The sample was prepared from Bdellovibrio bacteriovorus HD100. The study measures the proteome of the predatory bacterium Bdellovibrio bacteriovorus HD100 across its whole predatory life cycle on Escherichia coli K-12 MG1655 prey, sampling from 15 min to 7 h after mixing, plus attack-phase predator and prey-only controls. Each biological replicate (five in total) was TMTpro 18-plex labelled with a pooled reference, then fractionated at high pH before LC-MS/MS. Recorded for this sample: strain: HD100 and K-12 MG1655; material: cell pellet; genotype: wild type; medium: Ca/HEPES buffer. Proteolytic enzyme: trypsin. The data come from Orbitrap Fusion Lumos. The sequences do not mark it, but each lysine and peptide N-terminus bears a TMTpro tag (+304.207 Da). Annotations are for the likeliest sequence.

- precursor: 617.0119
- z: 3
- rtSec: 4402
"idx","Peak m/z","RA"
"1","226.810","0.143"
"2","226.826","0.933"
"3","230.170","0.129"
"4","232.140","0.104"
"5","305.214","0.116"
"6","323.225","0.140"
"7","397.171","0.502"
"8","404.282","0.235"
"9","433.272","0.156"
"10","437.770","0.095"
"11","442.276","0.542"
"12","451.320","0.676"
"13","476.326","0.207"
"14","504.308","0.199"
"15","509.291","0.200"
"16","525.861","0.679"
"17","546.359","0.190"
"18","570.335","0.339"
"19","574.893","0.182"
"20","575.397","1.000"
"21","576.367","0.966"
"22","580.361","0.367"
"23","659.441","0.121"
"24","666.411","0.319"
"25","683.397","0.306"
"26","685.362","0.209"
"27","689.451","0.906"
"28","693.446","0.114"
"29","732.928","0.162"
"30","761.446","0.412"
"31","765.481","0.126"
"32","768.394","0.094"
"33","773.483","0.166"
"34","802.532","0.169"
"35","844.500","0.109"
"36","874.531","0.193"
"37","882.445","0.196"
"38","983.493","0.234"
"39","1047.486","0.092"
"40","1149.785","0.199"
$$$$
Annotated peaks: y2 at 232.140, y4 at 442.276, y5 at 570.335, y6 at 685.362, y9 at 1047.486, b1 at 404.282, b3 at 576.367, b4 at 689.451, b5 at 802.532, y7-CH4SO at 768.394, y8-CH4SO at 882.445, y9-CH4SO at 983.493, whole tag at 305.214
Top candidate: VTALLTNM[Oxidation]DQPLGR
How sure: 99%
PTMs: oxidation on M8; Formula: C73[13C]7H138N20[15N]2O25S; Backbone bonds with an ion: 8 of 13; Protein match: thymidine phosphorylase (pdp, Q6MGR7); Protein's organism: Bdellovibrio bacteriovorus; Neutral mass: 1848.014 Da; Stretches of unproven order: T2-A3, T6-M8, P11-L12, G13-R14
Another precursor seems to contribute: QITNIPIVGGTK/3 at m/z 617.05, with y1 at 451.320, b2 at 546.359, y4 at 666.411, b4 at 761.446, y5 at 765.481, b5 at 874.531